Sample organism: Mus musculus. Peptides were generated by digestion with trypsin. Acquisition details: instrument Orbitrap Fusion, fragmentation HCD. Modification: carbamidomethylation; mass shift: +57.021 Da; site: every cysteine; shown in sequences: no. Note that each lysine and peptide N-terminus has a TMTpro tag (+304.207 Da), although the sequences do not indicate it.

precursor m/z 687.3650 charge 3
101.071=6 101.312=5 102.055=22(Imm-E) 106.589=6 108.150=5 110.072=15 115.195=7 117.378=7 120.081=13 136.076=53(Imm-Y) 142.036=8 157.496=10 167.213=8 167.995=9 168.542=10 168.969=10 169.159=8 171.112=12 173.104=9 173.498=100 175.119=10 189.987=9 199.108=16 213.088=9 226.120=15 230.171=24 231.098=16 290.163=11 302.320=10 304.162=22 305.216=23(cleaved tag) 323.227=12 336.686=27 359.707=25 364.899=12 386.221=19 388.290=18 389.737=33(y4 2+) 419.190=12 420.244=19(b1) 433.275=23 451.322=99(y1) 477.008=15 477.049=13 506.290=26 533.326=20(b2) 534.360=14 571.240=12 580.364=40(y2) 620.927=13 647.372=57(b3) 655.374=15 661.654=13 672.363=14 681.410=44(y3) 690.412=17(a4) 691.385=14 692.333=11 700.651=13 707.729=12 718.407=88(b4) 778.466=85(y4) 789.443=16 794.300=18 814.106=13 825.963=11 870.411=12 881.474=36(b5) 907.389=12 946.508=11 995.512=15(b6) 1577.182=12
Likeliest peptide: DINAYNGETPTEK (confidence 99%)
Modified residues: only the fixed ones | Calculated mass: 2059.0719 Da | Precursor mass error: +0.6 ppm | Share of listed intensity explained: 44% | Backbone bonds with an ion: 10 of 12 | Protein's organism: Mus musculus | Stretches of unproven order: G7-T9